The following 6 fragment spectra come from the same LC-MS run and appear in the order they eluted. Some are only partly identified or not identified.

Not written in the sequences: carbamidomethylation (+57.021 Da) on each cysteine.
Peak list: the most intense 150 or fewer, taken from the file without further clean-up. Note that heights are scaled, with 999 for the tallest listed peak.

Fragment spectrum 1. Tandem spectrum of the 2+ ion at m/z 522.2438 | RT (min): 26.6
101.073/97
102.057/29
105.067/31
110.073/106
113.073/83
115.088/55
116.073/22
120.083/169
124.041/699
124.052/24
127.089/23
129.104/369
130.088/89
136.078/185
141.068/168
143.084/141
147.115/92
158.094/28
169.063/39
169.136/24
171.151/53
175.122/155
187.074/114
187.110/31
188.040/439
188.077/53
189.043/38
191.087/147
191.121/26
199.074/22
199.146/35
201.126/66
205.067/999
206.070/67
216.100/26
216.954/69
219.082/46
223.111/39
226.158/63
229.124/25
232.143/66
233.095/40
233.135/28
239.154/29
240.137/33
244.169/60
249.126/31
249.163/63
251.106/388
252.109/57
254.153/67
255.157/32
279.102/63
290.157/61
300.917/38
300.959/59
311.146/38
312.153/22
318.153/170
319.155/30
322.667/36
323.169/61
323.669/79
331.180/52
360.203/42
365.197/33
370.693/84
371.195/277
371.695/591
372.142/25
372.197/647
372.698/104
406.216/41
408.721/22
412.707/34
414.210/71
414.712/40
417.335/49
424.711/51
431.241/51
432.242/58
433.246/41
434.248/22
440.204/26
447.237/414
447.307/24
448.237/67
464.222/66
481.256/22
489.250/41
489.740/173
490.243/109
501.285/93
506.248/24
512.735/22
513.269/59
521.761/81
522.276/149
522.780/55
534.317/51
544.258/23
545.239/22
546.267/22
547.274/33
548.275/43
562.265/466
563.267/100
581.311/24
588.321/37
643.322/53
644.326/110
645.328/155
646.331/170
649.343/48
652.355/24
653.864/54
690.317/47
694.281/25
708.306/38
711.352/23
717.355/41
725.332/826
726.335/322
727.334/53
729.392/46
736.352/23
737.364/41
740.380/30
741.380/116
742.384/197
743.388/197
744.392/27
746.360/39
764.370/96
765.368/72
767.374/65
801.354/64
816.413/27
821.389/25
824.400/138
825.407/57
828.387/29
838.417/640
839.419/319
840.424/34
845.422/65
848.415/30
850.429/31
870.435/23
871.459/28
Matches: {"GM[Oxidation]IYDSQGR via the M+1 peak": "secure"}
Formula: C42H67N13O16S; Share of listed intensity explained: 37%; Backbone bonds with an ion: 7 of 8
Assignments: {"175.122": "y1 +R", "232.143": "y2 +G", "360.203": "y3 +Q", "447.237": "y4 +S", "562.265": "y5 +D", "725.332": "y6 +Y", "838.417": "y7 +I", "205.067": "b2 +GM[Oxidation]", "318.153": "b3 +I", "158.094": "y1-NH3", "544.258": "y5-H2O", "545.239": "y5-NH3", "708.306": "y6-NH3", "821.389": "y7-NH3", "141.068": "b2-CH4SO", "254.153": "b3-CH4SO", "290.157": "a3", "489.740": "precursor-CH4SO++", "512.735": "precursor-H2O++", "101.073": "imm(Q)", "136.078": "imm(Y)", "206.070": "b2 13C", "319.155": "b3 13C", "448.237": "y4 13C", "490.243": "precursor-CH4SO++ 13C", "563.267": "y5 13C", "726.335": "y6 13C", "727.334": "y6 13C2", "839.419": "y7 13C", "840.424": "y7 13C2"}

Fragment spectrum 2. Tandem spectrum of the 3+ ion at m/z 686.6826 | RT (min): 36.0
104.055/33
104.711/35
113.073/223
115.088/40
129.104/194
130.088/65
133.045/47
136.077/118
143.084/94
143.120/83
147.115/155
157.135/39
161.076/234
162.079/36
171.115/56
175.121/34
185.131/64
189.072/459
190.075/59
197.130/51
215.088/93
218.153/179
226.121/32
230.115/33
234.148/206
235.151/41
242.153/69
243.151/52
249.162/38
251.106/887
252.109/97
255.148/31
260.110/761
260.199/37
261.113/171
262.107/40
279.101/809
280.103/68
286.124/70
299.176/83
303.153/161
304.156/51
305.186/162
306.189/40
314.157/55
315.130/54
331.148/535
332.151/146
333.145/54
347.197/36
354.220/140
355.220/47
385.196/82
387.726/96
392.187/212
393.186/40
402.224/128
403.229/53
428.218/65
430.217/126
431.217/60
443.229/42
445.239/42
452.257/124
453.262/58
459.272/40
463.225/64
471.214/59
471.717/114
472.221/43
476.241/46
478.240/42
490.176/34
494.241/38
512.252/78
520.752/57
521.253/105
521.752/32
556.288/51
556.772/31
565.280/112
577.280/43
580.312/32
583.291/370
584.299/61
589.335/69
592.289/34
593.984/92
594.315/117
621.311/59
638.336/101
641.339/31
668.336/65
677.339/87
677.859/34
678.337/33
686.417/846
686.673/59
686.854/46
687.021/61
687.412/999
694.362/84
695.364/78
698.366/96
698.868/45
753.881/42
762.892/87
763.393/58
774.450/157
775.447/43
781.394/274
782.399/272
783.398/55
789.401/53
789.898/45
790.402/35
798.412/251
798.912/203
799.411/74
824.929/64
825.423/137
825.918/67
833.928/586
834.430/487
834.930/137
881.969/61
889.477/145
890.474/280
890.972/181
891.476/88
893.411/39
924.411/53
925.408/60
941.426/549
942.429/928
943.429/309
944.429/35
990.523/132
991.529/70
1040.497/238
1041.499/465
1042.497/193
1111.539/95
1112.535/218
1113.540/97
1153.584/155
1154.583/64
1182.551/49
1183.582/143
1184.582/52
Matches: {"DYIAAENKYTN[Deamidated]GKLEEAK": "secure"}
Formula: C90H140N22O33; Share of listed intensity explained: 34%; Backbone bonds with an ion: 14 of 17
Assignments: {"147.115": "y1 +K", "218.153": "y2 +A", "347.197": "y3 +E", "476.241": "y4 +E", "774.450": "y7 +GKL", "387.726": "y7++", "889.477": "y8 +N[Deamidated]", "445.239": "y8++", "990.523": "y9 +T", "1153.584": "y10 +Y", "641.339": "y11++ +K", "698.366": "y12++ +N", "762.892": "y13++ +E", "798.412": "y14++ +A", "833.928": "y15++ +A", "556.288": "y15+++", "890.474": "y16++ +I", "593.984": "y16+++", "279.101": "b2 +DY", "392.187": "b3 +I", "463.225": "b4 +A", "129.104": "y1-H2O", "130.088": "y1-NH3", "753.881": "y13-H2O++", "789.401": "y14-H2O++", "824.929": "y15-H2O++", "825.423": "y15-NH3++", "251.106": "a2", "443.229": "AENK internal", "136.077": "imm(Y)", "252.109": "a2 13C", "280.103": "b2 13C", "594.315": "y16+++ 13C", "698.868": "y12++ 13C", "763.393": "y13++ 13C", "775.447": "y7 13C", "789.898": "y14-H2O++ 13C", "790.402": "y14-H2O++ 13C2", "798.912": "y14++ 13C", "799.411": "y14++ 13C2", "825.918": "y15-NH3++ 13C", "834.430": "y15++ 13C", "834.930": "y15++ 13C2", "890.972": "y16++ 13C", "891.476": "y16++ 13C2", "991.529": "y9 13C", "1154.583": "y10 13C"}

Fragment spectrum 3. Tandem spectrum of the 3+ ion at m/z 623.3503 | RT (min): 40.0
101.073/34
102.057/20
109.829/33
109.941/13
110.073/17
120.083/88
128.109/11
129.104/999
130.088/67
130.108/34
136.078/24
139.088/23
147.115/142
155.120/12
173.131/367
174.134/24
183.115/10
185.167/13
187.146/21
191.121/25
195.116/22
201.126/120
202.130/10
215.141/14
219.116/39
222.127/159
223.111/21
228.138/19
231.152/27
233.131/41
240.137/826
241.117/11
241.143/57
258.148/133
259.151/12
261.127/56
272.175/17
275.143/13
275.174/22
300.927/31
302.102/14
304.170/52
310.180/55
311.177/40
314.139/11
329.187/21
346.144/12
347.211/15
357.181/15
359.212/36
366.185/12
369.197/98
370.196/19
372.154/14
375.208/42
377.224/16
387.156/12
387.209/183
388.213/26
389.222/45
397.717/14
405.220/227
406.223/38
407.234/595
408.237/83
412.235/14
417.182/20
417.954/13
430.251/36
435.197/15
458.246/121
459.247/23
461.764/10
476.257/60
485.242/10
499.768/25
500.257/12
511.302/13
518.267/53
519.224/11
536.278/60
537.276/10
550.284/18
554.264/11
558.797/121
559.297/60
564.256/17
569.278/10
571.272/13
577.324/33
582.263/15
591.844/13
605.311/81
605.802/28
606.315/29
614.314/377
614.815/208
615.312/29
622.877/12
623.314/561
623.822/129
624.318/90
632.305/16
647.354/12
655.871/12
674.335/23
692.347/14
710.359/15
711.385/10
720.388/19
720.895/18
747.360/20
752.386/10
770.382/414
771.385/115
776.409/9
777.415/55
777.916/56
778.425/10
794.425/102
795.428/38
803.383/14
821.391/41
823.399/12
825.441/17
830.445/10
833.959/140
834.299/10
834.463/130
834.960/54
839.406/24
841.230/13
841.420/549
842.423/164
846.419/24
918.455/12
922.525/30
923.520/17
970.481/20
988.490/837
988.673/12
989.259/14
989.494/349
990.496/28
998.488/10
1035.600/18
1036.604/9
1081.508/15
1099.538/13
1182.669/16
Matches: {"TVLNEQFIKPGEVHGAK via the M+1 peak": "secure"}
Formula: C84H135N23O25; Share of listed intensity explained: 26%; Backbone bonds with an ion: 13 of 16
Assignments: {"147.115": "y1 +K", "275.174": "y3 +GA", "412.235": "y4 +H", "511.302": "y5 +V", "794.425": "y8 +PGE", "397.717": "y8++", "922.525": "y9 +K", "461.764": "y9++", "1035.600": "y10 +I", "1182.669": "y11 +F", "591.844": "y11++", "655.871": "y12++ +Q", "720.388": "y13++ +E", "777.415": "y14++ +N", "833.959": "y15++ +L", "201.126": "b2 +TV", "825.441": "b15++", "129.104": "y1-H2O", "130.088": "y1-NH3", "258.148": "y3-NH3", "776.409": "y8-H2O", "647.354": "y12-NH3++", "711.385": "y13-H2O++", "183.115": "b2-H2O", "577.324": "b10-NH3++", "173.131": "a2", "101.073": "imm(Q)", "102.057": "imm(E)", "110.073": "imm(H)", "120.083": "imm(F)", "130.108": "y1-H2O 13C", "174.134": "a2 13C", "202.130": "b2 13C", "259.151": "y3-NH3 13C", "720.895": "y13++ 13C", "777.916": "y14++ 13C", "795.428": "y8 13C", "834.463": "y15++ 13C", "834.960": "y15++ 13C2", "923.520": "y9 13C", "1036.604": "y10 13C"}

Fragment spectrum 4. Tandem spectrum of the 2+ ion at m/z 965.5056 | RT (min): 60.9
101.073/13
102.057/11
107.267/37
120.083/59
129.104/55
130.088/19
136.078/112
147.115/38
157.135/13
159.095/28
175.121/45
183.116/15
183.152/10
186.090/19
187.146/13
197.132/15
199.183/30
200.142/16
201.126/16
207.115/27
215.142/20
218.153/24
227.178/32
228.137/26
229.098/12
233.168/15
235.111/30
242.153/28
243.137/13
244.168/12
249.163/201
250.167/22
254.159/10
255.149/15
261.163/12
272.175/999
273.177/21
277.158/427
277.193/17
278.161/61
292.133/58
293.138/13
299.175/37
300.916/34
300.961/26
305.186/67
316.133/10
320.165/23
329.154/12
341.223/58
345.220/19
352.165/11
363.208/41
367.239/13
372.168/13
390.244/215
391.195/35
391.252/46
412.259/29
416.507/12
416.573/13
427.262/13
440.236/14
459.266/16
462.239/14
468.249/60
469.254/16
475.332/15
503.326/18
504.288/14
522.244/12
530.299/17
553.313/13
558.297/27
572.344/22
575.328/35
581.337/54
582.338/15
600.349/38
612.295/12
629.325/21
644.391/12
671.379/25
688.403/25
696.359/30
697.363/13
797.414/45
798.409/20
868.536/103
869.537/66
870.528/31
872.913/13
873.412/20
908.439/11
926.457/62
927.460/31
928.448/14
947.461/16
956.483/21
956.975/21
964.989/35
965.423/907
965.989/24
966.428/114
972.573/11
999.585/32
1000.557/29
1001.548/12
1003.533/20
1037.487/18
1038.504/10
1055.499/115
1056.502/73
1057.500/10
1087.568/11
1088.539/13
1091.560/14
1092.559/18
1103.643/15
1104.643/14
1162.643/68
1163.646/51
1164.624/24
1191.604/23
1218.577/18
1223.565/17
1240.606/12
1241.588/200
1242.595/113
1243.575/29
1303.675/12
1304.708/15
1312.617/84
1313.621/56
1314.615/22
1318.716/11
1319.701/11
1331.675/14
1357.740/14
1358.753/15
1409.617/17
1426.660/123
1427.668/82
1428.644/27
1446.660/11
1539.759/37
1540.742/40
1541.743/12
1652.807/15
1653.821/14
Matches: {"IYLLNAWEETDLYSAK via the M+1 peak": "secure"}
Formula: C90H133N19O28; Share of listed intensity explained: 43%; Backbone bonds with an ion: 15 of 15
Assignments: {"147.115": "y1 +K", "218.153": "y2 +A", "305.186": "y3 +S", "468.249": "y4 +Y", "581.337": "y5 +L", "696.359": "y6 +D", "797.414": "y7 +T", "926.457": "y8 +E", "1055.499": "y9 +E", "1241.588": "y10 +W", "1312.617": "y11 +A", "1426.660": "y12 +N", "1539.759": "y13 +L", "908.439": "y15++ +YL", "277.158": "b2 +IY", "390.244": "b3 +L", "503.326": "b4 +L", "688.403": "b6 +NA", "1003.533": "b8 +WE", "129.104": "y1-H2O", "130.088": "y1-NH3", "200.142": "y2-H2O", "201.126": "y2-NH3", "1037.487": "y9-H2O", "1223.565": "y10-H2O", "612.295": "y10-H2O++", "1409.617": "y12-NH3", "600.349": "b5-NH3", "671.379": "b6-NH3", "249.163": "a2", "475.332": "a4", "956.483": "precursor-NH3++", "186.090": "NA internal", "199.183": "LL-CO internal", "227.178": "LL internal", "228.137": "LN internal", "299.175": "LNA internal", "316.133": "WE internal", "341.223": "LLN internal", "372.168": "NAW internal", "412.259": "LLNA internal", "504.288": "YLLN internal", "102.057": "imm(E)", "136.078": "imm(Y)", "159.095": "imm(W)", "250.167": "a2 13C", "278.161": "b2 13C", "469.254": "y4 13C", "582.338": "y5 13C", "697.363": "y6 13C", "927.460": "y8 13C", "1056.502": "y9 13C", "1057.500": "y9 13C2", "1242.595": "y10 13C", "1313.621": "y11 13C", "1314.615": "y11 13C2", "1427.668": "y12 13C"}

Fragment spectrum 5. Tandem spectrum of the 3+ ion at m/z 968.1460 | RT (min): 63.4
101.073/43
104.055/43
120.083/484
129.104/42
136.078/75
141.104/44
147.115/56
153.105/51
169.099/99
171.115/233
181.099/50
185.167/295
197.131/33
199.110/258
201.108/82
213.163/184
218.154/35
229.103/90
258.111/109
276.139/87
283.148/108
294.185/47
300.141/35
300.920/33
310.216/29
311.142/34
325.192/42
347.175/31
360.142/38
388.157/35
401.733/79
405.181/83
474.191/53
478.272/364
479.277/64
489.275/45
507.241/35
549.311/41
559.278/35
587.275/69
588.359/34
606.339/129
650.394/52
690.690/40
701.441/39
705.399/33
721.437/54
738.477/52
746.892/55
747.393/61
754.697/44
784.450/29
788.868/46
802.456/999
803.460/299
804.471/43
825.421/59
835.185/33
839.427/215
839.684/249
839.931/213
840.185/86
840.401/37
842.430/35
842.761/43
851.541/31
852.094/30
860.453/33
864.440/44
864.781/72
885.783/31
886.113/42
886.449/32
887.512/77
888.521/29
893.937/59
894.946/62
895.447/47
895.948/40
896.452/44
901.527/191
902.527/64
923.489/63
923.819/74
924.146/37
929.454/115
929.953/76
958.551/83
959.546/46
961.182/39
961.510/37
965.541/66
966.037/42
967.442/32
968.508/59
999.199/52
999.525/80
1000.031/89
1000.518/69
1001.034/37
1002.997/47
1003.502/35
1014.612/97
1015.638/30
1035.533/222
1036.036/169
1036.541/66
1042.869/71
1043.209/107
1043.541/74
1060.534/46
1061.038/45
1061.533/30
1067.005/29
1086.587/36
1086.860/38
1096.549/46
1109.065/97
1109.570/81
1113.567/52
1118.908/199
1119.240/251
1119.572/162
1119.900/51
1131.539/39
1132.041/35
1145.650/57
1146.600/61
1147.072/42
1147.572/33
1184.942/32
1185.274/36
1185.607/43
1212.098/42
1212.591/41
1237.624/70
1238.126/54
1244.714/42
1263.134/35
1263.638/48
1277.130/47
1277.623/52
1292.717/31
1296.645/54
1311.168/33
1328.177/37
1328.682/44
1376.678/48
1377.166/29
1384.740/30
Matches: no reliable match

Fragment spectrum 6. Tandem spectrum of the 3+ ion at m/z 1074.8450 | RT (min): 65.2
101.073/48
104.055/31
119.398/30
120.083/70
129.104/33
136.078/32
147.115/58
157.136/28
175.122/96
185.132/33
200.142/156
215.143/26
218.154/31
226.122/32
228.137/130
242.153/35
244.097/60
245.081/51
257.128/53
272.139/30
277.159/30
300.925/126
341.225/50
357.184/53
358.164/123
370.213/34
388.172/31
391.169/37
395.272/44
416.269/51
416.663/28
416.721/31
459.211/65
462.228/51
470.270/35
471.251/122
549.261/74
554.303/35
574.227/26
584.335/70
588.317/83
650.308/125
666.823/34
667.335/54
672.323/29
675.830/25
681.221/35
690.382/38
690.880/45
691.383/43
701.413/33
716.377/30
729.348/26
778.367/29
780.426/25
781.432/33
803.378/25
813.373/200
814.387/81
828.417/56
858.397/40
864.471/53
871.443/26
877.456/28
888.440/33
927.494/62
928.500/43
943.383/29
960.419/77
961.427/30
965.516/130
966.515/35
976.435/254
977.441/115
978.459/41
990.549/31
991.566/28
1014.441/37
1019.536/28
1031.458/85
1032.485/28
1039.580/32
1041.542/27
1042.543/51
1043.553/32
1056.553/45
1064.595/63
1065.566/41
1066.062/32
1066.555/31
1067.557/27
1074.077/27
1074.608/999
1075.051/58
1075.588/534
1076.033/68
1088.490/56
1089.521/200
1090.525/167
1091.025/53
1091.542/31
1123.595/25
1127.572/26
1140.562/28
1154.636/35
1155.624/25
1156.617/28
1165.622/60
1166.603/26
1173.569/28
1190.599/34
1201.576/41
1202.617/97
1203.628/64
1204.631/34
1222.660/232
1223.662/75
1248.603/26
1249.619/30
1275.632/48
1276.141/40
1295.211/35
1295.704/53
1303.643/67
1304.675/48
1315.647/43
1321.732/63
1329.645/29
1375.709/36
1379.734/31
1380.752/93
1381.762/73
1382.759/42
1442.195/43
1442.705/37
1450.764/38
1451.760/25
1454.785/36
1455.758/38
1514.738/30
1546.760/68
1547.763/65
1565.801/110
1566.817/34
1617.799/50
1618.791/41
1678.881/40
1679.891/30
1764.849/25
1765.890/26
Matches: {"AAMNADTDGLAGLQQ[Deamidated]FAGDATLLYYTSDEAK": "uncertain", "AAMNADTDGLAGLQQFAGDATLLYYTSDEAK via the M+1 peak": "outside chance", "AAMNADTDGLAGLQ[Deamidated]QFAGDATLLYYTSDEAK": "outside chance"}
Assignments for the leading candidate: {"147.115": "y1 +K", "218.154": "y2 +A", "462.228": "y4 +DE", "549.261": "y5 +S", "650.308": "y6 +T", "813.373": "y7 +Y", "976.435": "y8 +Y", "1089.521": "y9 +L", "1202.617": "y10 +L", "1303.643": "y11 +T", "1546.760": "y14 +GDA", "1617.799": "y15 +A", "1764.849": "y16 +F", "388.172": "b4", "459.211": "b5 +A", "574.227": "b6 +D", "960.419": "b10", "1031.458": "b11 +A", "1088.490": "b12 +G", "1201.576": "b13 +L", "1329.645": "b14 +Q", "129.104": "y1-H2O", "200.142": "y2-H2O", "943.383": "b10-NH3", "1014.441": "b11-NH3", "1173.569": "a13", "242.153": "GLA internal", "244.097": "AGD internal", "357.184": "DGLA internal", "370.213": "AGLQ internal", "391.169": "FAGD internal", "101.073": "imm(Q)", "104.055": "imm(M)", "120.083": "imm(F)", "136.078": "imm(Y)", "961.427": "b10 13C", "977.441": "y8 13C", "1090.525": "y9 13C", "1203.628": "y10 13C", "1204.631": "y10 13C2", "1547.763": "y14 13C", "1618.791": "y15 13C"}

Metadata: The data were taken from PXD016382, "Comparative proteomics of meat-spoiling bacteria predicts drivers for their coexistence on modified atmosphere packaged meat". Conditions of this sample: material: bacterial cells; medium: meat simulation medium; time: exponential growth phase. The peptides result from digestion with trypsin. Recorded with HCD fragmentation (instrument: Q Exactive HF-X).